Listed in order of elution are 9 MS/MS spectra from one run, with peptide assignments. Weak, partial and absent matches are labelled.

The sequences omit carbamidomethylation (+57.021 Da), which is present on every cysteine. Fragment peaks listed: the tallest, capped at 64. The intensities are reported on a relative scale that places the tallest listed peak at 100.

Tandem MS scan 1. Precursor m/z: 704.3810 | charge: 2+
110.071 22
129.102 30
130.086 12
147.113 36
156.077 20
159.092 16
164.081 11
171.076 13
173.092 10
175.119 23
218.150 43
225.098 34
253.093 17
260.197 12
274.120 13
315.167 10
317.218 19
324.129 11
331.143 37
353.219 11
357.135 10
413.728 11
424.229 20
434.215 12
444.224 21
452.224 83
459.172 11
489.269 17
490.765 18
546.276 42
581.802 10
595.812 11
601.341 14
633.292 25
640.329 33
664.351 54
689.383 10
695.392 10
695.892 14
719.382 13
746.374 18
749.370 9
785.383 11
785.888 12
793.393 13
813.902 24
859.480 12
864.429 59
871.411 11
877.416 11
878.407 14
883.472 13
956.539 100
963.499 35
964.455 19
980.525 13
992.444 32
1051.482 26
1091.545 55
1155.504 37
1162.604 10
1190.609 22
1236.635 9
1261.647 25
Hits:
1) KGEHPGLSIGDVAK: 0.99
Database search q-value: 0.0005 | Neutral mass: 1406.747 Da | Order taken from the database: G2-E3, G6-L7, S8-I9, G10-D11
Matched peaks: {"y1": 147.113, "y2": 218.150, "y3": 317.218, "y5": 489.269, "y7": 689.383, "y9": 859.480, "y10": 956.539, "y13++": 640.329, "b3": 315.167, "b4": 452.224, "b7": 719.382, "b11": 1091.545, "b11++": 546.276, "b12": 1190.609, "b12++": 595.812, "b13": 1261.647, "y1-H2O": 129.102, "y1-NH3": 130.086, "b4-H2O": 434.215, "a4": 424.229, "GEH internal": 324.129, "imm(H)": 110.071}

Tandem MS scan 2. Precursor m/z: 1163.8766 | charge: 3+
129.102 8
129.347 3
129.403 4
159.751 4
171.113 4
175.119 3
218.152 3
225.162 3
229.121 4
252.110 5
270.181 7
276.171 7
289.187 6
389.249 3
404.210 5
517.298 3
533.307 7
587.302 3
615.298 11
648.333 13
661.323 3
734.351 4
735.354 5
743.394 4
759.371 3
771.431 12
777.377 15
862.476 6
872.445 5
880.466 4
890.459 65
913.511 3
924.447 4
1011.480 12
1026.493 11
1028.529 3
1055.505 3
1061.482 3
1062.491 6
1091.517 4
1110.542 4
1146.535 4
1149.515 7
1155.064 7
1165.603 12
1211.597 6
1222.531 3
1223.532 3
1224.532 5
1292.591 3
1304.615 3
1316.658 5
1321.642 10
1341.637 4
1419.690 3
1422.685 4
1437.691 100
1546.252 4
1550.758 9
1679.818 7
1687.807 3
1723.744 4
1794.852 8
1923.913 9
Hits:
1) NHEEEMKEFSNQLAGQVNVEM[Oxidation]DAAPAVDLTR as its M+1 isotope: 0.80
Neutral mass: 3488.608 Da (M+1 peak)
Matched peaks: {"y1": 175.119, "y2": 276.171, "y3": 389.249, "y7": 771.431, "y9": 913.511, "y10": 1028.529, "y12": 1304.615, "y14++": 759.371, "y30++": 1687.807, "b2": 252.110, "y28-NH3++": 1546.252, "b21-NH3++": 1222.531}

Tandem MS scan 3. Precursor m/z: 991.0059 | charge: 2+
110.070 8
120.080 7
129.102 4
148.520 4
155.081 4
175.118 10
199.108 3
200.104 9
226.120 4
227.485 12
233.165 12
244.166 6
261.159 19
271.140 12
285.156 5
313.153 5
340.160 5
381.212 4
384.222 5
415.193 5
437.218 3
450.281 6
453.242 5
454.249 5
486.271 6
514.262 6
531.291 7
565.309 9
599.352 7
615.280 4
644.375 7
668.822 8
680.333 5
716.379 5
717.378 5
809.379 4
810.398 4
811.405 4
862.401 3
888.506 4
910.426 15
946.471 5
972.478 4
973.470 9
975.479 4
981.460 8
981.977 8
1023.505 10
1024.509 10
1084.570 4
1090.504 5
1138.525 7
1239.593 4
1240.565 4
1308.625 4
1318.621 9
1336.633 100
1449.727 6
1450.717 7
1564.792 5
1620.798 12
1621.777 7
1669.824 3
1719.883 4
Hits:
1) LFVGNLPTDITEDDFKR as its M+1 isotope: 0.99
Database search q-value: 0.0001 | Organism: Bos taurus | Neutral mass: 1979.997 Da (M+1 peak) | Order taken from the database: L1-F2, V3-N5, F15-K16
Matched peaks: {"y1": 175.118, "y3": 450.281, "y4": 565.309, "y5": 680.333, "y6": 809.379, "y7": 910.426, "y8": 1023.505, "y9": 1138.525, "y10": 1239.593, "y11": 1336.633, "y11++": 668.822, "y12": 1449.727, "b2": 261.159, "b5": 531.291, "b6": 644.375, "y11-H2O": 1318.621, "b5-NH3": 514.262, "a2": 233.165, "PT internal": 199.108, "VGN internal": 271.140, "GNL internal": 285.156, "VGNL internal": 384.222, "imm(F)": 120.080, "y8 isotope": 1024.509}

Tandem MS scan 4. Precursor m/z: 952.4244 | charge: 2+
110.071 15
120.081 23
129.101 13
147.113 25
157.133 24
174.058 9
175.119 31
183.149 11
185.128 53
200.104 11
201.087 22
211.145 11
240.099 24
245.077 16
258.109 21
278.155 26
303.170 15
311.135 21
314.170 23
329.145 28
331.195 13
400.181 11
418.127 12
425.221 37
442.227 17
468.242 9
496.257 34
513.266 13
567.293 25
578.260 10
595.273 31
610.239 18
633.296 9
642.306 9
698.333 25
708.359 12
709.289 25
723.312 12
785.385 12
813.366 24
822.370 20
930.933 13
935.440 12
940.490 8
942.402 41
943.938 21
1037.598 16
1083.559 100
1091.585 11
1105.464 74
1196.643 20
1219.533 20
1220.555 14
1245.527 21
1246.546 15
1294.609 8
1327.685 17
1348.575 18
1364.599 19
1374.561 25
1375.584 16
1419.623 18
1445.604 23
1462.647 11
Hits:
1) LAEQAER[Deamidated]YEDMAAFMK: 0.90
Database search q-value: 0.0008 | Organism: Bos taurus | Neutral mass: 1902.834 Da | Order taken from the database: L1-A2
Matched peaks: {"y1": 147.113, "y2": 278.155, "y3": 425.221, "y4": 496.257, "y5": 567.293, "y6": 698.333, "y7": 813.366, "y8": 942.402, "y9": 1105.464, "b2": 185.128, "b3": 314.170, "b4": 442.227, "b5": 513.266, "b6": 642.306, "y1-H2O": 129.101, "y10-NH3": 1245.527, "y11-NH3": 1374.561, "y12-NH3": 1445.604, "y12-NH3++": 723.312, "a2": 157.133, "QA internal": 200.104, "AE internal": 201.087, "EQ-H2O internal": 240.099, "ED internal": 245.077, "EQ internal": 258.109, "AEQ-H2O internal": 311.135, "AEQ internal": 329.145, "AEQA internal": 400.181, "imm(F)": 120.081}

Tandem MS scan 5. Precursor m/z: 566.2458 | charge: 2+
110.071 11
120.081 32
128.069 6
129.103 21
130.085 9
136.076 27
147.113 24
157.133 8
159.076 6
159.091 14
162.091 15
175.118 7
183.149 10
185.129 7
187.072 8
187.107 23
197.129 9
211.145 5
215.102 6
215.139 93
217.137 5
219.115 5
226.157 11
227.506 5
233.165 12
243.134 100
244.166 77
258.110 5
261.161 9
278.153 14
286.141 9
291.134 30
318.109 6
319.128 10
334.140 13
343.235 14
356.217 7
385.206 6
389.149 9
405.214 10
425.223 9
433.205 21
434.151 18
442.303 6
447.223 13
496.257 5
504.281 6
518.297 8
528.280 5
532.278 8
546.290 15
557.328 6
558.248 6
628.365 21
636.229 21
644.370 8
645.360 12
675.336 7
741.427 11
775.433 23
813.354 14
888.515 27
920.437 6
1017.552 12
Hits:
1) [Delta:H(2)C(2)]-YEDMAAFMK: 0.85
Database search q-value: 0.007 | Organism: Bos taurus | Neutral mass: 1130.477 Da | Order taken from the database: Y1-E2, M4-A5
Matched peaks: {"y1": 147.113, "y2": 278.153, "y3": 425.223, "y4": 496.257, "y7": 813.354, "b2": 319.128, "b3": 434.151, "b5": 636.229, "y1-H2O": 129.103, "y1-NH3": 130.085, "a1": 162.091, "a2": 291.134, "DMA internal": 318.109, "DMAA internal": 389.149, "imm(F)": 120.081, "imm(Y)": 136.076}

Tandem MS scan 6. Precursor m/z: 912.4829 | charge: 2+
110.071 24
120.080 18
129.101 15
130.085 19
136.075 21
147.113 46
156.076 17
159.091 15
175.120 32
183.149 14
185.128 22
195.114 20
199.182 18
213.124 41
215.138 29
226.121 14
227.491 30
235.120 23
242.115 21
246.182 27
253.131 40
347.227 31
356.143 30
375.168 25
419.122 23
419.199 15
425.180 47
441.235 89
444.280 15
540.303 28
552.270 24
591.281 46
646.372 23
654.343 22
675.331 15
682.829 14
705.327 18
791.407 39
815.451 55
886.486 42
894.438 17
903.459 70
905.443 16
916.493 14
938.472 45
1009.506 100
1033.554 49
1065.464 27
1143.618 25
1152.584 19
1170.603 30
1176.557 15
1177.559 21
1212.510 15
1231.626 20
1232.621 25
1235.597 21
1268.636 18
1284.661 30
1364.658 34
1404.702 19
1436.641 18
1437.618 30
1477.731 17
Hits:
1) [Delta:H(2)C(2)]-VSLDVNHFAPEELTVK: 0.85
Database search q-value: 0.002 | Organism: Bos taurus | Neutral mass: 1822.951 Da | Order taken from the database: V1-S2, L3-D4, P10-E11
Matched peaks: {"y1": 147.113, "y2": 246.182, "y3": 347.227, "y7": 815.451, "y8": 886.486, "y9": 1033.554, "y10": 1170.603, "y11": 1284.661, "b2": 213.124, "b4": 441.235, "b5": 540.303, "b6": 654.343, "b7": 791.407, "b8": 938.472, "b9": 1009.506, "b11": 1235.597, "b12": 1364.658, "b12++": 682.829, "b13": 1477.731, "y1-H2O": 129.101, "y1-NH3": 130.085, "b2-H2O": 195.114, "a2": 185.128, "LT internal": 215.138, "PEE internal": 356.143, "imm(H)": 110.071, "imm(F)": 120.080}

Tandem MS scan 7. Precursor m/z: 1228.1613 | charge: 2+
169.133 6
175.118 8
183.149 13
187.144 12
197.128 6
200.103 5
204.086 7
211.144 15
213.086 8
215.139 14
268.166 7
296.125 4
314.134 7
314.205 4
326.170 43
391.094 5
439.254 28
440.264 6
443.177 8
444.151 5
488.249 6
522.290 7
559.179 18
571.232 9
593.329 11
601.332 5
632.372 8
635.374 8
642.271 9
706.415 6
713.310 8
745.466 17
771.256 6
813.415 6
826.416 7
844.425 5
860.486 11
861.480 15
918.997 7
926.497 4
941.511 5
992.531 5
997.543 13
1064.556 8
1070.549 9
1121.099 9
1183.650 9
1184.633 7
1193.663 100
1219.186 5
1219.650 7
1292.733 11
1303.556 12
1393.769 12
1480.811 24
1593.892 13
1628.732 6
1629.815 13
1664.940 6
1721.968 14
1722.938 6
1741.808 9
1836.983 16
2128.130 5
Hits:
1) TIIGSFN[Deamidated]GALSTVPVHDLGSTVIR: 0.98
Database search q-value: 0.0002 | Organism: Bos taurus | Neutral mass: 2454.308 Da | Order taken from the database: T1-I2, G4-S5, P14-V15, G19-I23
Matched peaks: {"y1": 175.118, "y6": 632.372, "y7": 745.466, "y8": 860.486, "y9": 997.543, "y11": 1193.663, "y12": 1292.733, "y13": 1393.769, "y14": 1480.811, "y15": 1593.892, "y16": 1664.940, "y17": 1721.968, "y17++": 861.480, "y18": 1836.983, "y18++": 918.997, "y19++": 992.531, "y21": 2128.130, "y21++": 1064.556, "y22++": 1121.099, "b2": 215.139, "b2-H2O": 197.128, "b6-H2O": 601.332, "b9-H2O": 844.425, "a2": 187.144, "prec-NH3++": 1219.650, "TVI internal": 314.205}

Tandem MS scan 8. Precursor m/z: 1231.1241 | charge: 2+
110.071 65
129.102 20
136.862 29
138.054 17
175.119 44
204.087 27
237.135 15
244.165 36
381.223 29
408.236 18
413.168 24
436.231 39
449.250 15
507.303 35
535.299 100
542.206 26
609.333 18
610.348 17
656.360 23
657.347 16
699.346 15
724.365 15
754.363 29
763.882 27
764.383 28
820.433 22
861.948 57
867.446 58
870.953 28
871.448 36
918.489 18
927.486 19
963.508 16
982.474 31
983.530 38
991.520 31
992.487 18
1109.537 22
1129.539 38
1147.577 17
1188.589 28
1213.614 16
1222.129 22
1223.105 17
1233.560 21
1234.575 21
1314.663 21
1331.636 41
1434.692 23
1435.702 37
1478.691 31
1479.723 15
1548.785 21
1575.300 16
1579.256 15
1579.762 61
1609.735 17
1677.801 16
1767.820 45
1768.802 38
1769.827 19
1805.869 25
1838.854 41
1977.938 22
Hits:
1) KIEIGDGAELTADFLYDEVHPK as its M+1 isotope: 0.90
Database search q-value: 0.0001 | Neutral mass: 2460.234 Da (M+1 peak) | Order taken from the database: K1-D6, G7-L10, T11-D13, F14-Y16, E18-V19, P21-K22
Matched peaks: {"y2": 244.165, "y3": 381.223, "y5": 609.333, "y6": 724.365, "y9": 1147.577, "y12": 1434.692, "b6": 656.360, "y1-H2O": 129.102, "imm(H)": 110.071, "y12 isotope": 1435.702}

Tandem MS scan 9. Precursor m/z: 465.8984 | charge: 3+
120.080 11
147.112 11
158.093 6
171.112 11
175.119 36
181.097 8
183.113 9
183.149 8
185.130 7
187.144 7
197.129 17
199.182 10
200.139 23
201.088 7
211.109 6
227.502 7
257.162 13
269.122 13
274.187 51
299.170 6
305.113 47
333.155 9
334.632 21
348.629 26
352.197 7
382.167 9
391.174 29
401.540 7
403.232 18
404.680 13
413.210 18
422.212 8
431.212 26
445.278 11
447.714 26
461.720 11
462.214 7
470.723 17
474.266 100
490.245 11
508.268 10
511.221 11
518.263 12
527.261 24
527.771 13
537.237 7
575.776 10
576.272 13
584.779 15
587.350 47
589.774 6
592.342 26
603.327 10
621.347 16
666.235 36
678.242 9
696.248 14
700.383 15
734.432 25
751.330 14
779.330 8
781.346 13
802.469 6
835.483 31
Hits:
1) NLDLDSIIAEVR with a calcium ion in place of two protons (+37.947 Da); the site is not settled: 0.90
Organism: Bos taurus | Neutral mass: 1394.673 Da
Matched peaks: {"y1": 175.119, "y2": 274.187, "y3": 403.232, "y4": 474.266, "y5": 587.350, "y8++": 470.723, "y9++": 527.261, "y10++": 584.779, "b6": 696.248, "y1-NH3": 158.093, "y2-NH3": 257.162, "y8-H2O++": 461.720, "y8-NH3++": 462.214, "y9-H2O++": 518.263, "y10-H2O++": 575.776, "b2-NH3": 211.109, "b6-H2O": 678.242, "a2": 200.139, "IA internal": 185.130, "AE internal": 201.088}

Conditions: The specimen is from Bos taurus. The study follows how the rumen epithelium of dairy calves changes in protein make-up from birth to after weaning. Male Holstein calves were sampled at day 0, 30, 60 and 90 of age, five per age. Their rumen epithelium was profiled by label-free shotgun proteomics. Rumen epithelium ground in liquid nitrogen, lysed in urea buffer, reduced, alkylated, acetone precipitated, trypsin digested and C18 desalted. Label-free nanoLC-MS/MS on a C18 column with a Q Exactive HF, data-dependent top-40 HCD. Conditions of this sample: strain: Holstein; material: rumen epithelium. Digest: trypsin. Fragment spectra were generated by HCD and measured on Q Exactive HF.